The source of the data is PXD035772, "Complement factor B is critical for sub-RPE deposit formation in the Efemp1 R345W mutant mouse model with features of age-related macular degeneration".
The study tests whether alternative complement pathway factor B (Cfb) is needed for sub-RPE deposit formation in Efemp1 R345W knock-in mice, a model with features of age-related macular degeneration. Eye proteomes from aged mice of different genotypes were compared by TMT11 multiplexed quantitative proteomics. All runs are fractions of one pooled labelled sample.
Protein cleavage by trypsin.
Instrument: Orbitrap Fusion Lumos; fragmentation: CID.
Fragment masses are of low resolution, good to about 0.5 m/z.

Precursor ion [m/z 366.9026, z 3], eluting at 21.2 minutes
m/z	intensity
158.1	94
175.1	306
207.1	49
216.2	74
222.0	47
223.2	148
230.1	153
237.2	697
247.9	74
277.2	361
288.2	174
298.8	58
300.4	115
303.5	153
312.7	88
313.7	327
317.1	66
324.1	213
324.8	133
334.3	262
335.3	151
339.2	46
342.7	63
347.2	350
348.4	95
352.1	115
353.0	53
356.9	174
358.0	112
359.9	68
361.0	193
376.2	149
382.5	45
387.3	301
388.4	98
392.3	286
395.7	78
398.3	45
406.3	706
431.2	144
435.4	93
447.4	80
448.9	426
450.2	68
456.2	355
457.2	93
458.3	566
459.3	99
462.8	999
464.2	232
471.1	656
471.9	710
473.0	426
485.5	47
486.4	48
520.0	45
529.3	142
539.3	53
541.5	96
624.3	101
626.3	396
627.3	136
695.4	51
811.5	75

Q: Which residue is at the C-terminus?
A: Arginine (R)

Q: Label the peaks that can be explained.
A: 175.1 (y1), 288.2 (y2), 387.3 (y3), 458.3 (y4), 230.1 (y4²⁺), 529.3 (y5), 626.3 (y6), 313.7 (y6²⁺), 317.1 (b1), 237.2 (b2²⁺), 356.9 (b5²⁺), 811.5 (b6), 406.3 (b6²⁺), 462.8 (b7²⁺), 158.1 (y1-NH3), 456.2 (b2-NH3), 695.4 (b5-NH3), 361.0 (precursor-H2O³⁺), 388.4 (y3 13C), 457.2 (b2-NH3 13C), 459.3 (y4 13C), 627.3 (y6 13C)

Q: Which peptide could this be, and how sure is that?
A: (tmt)-SRPAAVLR
Conf.: 99%
Alternative assignments: none